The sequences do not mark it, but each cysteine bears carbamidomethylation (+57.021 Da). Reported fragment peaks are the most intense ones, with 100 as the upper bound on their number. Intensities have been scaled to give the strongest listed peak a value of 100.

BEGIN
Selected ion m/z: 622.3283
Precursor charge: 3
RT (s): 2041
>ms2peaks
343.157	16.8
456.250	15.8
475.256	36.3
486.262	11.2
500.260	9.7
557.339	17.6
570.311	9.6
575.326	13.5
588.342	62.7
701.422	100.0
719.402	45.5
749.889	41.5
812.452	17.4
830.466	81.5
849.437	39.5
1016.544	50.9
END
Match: VKETVYEWELLNDVK
Match confidence: 90%
Alternative assignments: nothing close
PTMs: none
Mass error: +0.7 ppm
Share of listed intensity explained: 76%
Bonds covered: 6 of 14
Measured neutral mass: 1863.963 Da
Order not shown by the fragments: V1-V5, Y6-E7, N12-K15
Peak identities: 456.250 int LLND | 475.256 y4 | 500.260 y8-NH3²⁺ | 557.339 b5 | 588.342 y5 | 701.422 y6 | 812.452 y7-H2O | 830.466 y7 | 849.437 b7 | 1016.544 y8

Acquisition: In terms of species, the sample is from Arabidopsis thaliana. Sample conditions: material: rosette leaf, StrepTactin affinity eluate. Proteins were subjected to digestion with trypsin. The experiment used Q Exactive as its mass spectrometer.